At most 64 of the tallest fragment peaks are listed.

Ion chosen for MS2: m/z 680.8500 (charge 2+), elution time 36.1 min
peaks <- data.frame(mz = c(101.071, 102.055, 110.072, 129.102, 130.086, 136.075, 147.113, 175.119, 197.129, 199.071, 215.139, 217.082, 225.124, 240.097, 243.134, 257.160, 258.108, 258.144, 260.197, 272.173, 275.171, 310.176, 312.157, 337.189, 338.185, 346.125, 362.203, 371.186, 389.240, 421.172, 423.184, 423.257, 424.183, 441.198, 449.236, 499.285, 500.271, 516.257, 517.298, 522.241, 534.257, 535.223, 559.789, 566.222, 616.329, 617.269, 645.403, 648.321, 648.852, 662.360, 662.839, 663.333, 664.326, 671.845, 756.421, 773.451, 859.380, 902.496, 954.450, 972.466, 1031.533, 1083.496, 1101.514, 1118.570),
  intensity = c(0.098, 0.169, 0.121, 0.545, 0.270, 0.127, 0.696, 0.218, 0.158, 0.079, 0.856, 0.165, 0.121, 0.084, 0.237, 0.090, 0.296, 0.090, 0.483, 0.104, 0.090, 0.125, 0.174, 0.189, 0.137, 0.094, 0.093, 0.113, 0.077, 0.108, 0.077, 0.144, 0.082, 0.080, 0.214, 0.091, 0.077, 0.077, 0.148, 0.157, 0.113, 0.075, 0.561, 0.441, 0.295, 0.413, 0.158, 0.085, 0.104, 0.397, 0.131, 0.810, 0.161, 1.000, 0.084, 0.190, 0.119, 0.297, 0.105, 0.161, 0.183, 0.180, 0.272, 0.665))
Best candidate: ELSEEQKQEIK, firm, 99%
Modified residues: none; Chemical formula: C57H97N15O23; Calculated monoisotopic mass: 1359.6882 Da; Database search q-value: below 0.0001; Protein's organism: Homo sapiens; Residues whose order the peaks leave open: Q6-K7
Matched peaks: 147.113 (y1), 260.197 (y2), 389.240 (y3), 517.298 (y4), 773.451 (y6), 902.496 (y7), 1031.533 (y8), 1118.570 (y9), 559.789 (y9++), 616.329 (y10++), 243.134 (b2), 972.466 (b8), 1101.514 (b9), 129.102 (y1-H2O), 130.086 (y1-NH3), 499.285 (y4-H2O), 500.271 (y4-NH3), 756.421 (y6-NH3), 225.124 (b2-H2O), 312.157 (b3-H2O), 441.198 (b4-H2O), 954.450 (b8-H2O), 1083.496 (b9-H2O), 102.055 (a1), 215.139 (a2), 671.845 (precursor-H2O++), 199.071 (SE-H2O internal), 217.082 (SE internal), 240.097 (EQ-H2O internal), 257.160 (QK internal), 258.108 (EQ internal), 346.125 (SEE internal), 101.071 (imm Q)

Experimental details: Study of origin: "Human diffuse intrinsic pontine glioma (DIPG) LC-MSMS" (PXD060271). The sample was obtained from Homo sapiens. Sample conditions: material: cells; extract: anti-Flag immunoprecipitation. The sample was digested using trypsin. Acquisition details: instrument Q Exactive HF, fragmentation HCD.